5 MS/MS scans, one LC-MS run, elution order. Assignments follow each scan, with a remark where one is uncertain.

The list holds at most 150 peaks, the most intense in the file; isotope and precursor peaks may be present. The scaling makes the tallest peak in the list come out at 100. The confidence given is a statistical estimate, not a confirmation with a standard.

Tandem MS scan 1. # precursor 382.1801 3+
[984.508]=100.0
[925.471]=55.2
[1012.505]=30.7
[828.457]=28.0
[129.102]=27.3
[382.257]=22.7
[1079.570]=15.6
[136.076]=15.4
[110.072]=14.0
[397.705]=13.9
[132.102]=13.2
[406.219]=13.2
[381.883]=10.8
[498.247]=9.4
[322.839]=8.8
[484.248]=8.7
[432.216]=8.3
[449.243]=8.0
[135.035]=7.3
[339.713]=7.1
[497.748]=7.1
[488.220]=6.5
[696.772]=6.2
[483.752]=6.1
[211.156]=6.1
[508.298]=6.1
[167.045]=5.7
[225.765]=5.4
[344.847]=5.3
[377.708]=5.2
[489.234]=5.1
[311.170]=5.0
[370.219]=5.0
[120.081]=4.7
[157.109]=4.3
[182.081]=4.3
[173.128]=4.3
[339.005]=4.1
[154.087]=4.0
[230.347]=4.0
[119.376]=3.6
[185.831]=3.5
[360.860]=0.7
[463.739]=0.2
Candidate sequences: unassigned

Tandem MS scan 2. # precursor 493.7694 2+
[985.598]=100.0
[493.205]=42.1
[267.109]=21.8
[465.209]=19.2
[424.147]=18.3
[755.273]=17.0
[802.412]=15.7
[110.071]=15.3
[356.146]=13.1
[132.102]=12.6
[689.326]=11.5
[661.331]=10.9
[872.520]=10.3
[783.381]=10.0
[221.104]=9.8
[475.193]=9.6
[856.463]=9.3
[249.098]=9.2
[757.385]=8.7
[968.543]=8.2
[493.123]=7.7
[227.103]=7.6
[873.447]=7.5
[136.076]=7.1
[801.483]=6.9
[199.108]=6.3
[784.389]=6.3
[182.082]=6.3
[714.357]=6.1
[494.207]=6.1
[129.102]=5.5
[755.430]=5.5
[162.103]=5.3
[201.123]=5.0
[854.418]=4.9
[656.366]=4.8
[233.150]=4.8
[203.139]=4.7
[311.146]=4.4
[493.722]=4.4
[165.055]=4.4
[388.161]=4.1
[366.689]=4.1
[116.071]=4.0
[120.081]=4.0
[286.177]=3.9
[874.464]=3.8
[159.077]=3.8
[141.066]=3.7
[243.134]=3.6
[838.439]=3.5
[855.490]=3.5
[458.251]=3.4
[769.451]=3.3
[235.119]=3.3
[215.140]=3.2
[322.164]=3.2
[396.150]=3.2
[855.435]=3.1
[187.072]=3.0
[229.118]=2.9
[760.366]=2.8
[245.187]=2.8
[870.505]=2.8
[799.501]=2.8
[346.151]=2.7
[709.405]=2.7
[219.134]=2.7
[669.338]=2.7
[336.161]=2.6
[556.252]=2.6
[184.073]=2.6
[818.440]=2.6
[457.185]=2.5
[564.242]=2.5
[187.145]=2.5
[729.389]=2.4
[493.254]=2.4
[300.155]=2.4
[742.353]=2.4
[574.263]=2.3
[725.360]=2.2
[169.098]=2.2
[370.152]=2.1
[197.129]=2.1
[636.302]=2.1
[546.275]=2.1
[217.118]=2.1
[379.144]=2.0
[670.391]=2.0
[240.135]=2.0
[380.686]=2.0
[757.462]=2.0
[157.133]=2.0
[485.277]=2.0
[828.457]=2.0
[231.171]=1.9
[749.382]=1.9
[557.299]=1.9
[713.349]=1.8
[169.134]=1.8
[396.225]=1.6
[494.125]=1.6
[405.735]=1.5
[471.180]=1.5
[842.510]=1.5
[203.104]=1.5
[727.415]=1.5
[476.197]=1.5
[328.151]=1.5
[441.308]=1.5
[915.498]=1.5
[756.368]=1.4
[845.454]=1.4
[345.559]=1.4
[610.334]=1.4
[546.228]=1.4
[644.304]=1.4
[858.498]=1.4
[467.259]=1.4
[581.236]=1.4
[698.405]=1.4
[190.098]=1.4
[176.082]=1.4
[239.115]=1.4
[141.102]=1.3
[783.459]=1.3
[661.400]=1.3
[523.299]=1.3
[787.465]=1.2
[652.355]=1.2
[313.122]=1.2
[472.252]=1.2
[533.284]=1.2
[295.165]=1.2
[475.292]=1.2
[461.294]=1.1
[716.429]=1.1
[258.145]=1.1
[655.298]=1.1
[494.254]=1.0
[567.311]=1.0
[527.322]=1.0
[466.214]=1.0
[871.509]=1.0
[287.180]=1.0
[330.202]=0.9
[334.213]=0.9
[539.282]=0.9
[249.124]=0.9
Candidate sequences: no confident match

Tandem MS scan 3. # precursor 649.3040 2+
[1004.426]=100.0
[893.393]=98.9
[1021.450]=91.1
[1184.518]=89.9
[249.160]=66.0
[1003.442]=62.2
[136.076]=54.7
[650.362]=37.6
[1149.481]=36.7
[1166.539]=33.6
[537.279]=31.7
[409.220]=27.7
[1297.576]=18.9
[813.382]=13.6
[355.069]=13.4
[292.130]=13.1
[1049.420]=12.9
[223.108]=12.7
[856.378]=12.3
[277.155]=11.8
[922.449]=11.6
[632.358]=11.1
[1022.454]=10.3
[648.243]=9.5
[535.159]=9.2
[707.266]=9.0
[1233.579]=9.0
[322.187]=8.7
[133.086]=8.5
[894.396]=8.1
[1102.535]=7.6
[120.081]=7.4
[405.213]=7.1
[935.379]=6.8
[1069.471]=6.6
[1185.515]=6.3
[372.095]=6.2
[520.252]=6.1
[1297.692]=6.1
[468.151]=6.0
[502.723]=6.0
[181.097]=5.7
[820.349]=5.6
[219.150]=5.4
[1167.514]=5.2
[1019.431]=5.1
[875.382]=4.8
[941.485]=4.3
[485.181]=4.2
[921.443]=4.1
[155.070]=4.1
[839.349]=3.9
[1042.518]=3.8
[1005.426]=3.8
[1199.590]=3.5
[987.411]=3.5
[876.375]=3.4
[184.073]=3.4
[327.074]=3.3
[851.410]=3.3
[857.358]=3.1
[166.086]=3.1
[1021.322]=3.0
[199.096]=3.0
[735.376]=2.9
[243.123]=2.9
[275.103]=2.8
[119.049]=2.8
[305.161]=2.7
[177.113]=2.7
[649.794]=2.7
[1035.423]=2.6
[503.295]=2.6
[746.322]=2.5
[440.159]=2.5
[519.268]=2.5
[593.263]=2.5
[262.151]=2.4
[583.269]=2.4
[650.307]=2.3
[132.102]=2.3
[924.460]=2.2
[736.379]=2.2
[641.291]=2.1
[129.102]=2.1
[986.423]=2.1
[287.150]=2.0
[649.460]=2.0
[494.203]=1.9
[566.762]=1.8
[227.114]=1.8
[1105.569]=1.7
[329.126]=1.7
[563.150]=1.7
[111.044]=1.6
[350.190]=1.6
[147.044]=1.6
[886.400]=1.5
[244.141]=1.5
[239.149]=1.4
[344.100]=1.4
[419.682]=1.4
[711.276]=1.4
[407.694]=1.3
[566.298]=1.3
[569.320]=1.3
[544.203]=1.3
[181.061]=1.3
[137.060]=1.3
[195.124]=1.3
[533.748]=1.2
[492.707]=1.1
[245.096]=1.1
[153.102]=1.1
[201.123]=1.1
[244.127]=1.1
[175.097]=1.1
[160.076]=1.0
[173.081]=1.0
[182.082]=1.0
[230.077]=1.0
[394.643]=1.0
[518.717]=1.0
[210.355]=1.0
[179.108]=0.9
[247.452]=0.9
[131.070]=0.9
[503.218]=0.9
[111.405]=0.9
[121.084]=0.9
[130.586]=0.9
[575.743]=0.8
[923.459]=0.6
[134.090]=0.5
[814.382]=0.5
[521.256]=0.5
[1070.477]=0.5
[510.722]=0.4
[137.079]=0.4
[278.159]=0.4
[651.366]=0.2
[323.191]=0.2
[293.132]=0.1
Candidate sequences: none found

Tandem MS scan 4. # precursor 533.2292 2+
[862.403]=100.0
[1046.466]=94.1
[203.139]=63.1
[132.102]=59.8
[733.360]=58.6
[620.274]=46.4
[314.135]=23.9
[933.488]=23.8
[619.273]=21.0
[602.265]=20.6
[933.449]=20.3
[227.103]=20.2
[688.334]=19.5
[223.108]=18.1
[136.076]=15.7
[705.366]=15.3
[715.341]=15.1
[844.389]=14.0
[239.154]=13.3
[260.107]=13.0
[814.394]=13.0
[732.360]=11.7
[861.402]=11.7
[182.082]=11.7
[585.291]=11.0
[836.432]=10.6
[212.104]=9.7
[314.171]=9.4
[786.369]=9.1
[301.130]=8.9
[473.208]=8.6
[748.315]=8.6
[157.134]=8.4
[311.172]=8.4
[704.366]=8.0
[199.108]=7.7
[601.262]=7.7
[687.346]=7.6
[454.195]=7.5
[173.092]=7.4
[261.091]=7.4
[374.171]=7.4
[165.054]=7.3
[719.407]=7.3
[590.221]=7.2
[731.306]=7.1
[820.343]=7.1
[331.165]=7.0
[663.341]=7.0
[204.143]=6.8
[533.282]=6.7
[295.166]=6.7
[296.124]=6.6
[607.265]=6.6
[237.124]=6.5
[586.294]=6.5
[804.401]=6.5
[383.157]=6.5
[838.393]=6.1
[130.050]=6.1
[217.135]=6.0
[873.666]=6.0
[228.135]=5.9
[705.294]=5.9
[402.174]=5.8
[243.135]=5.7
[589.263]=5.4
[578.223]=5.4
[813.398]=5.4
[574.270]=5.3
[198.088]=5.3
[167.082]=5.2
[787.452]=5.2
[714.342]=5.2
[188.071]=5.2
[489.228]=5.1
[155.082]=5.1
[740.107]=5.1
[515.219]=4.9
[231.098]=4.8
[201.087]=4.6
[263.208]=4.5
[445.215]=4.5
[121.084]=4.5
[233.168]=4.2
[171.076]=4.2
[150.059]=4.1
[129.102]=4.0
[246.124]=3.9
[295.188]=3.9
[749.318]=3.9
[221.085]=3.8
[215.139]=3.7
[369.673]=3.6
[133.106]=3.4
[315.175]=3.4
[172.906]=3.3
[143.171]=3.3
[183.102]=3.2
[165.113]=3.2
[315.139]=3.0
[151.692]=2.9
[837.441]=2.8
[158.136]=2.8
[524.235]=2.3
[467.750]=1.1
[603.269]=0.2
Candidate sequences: none found

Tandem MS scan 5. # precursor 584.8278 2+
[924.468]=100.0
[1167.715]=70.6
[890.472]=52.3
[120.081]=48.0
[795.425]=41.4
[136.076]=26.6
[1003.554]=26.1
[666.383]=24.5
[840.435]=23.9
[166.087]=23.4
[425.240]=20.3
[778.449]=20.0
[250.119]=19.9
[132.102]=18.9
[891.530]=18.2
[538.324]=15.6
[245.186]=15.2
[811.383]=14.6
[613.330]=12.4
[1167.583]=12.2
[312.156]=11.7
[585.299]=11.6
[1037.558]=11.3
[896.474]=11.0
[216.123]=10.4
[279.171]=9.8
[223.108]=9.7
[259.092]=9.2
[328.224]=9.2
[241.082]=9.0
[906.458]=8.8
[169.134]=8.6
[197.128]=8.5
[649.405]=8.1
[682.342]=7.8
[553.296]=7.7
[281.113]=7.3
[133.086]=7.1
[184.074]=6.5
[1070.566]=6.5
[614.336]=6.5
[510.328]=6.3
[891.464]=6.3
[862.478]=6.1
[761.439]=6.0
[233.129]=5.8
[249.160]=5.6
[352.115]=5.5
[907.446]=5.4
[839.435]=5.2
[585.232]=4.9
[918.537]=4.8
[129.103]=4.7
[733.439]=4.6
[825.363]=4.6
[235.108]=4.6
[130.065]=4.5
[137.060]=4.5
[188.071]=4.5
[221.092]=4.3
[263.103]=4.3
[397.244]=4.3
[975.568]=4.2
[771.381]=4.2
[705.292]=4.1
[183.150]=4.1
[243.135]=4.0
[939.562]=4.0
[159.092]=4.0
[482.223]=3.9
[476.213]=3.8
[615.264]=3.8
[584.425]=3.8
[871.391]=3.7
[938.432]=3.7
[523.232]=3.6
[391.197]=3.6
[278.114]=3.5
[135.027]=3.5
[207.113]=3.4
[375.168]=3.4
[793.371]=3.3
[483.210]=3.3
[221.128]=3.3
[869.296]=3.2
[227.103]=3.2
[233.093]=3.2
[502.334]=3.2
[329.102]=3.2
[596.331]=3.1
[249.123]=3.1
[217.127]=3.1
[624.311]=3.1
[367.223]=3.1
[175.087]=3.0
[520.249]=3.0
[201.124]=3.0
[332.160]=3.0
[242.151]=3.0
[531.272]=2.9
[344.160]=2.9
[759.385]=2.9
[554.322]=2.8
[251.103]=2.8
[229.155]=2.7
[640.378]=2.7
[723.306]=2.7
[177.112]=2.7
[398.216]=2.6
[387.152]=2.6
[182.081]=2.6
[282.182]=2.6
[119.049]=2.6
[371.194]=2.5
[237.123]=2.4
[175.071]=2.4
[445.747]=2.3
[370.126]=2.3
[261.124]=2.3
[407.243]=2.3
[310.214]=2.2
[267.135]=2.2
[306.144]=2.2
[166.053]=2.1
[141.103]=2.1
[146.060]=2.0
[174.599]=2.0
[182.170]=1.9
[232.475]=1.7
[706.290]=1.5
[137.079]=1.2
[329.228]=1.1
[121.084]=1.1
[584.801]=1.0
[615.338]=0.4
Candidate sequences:
* LPVDIQEEIL (95%)
What each peak is: 924.468 [b8] | 795.425 [b7] | 666.383 [b6] | 425.240 [b4] | 132.102 [y1] | 538.324 [b5] | 245.186 [y2] | 312.156 [internal PVD] | 1037.558 [b9] | 896.474 [a8] | 906.458 [b8-H2O] | 682.342 [internal PVDIQE] | 553.296 [internal PVDIQ] | 510.328 [a5] | 907.446 [b8-NH3] | 397.244 [a4] | 183.150 [a2] | 387.152 [internal QEE] | 371.194 [internal IQE] | 310.214 [b3]
Probably mixed in: NYIEFTRIL, 2+, precursor 584.82. Ions: 278.114 [b2] | 391.197 [b3] | 502.334 [y4] | 649.405 [y5] | 778.449 [y6] | 891.530 [y7]

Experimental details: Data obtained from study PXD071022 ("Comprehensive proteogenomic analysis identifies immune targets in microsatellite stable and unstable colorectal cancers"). Organism(s): Homo sapiens. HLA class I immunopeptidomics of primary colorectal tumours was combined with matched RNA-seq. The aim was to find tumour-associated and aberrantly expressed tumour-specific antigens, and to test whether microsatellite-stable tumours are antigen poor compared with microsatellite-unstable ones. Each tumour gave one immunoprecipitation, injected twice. The sample: material: primary tumor tissue (large intestine); clinical group: colorectal adenocarcinoma; extract: HLA class I peptides (W6/32 immunoprecipitation). No digest: the peptides were measured without adding a protease. Spectrometer: Orbitrap Ascend.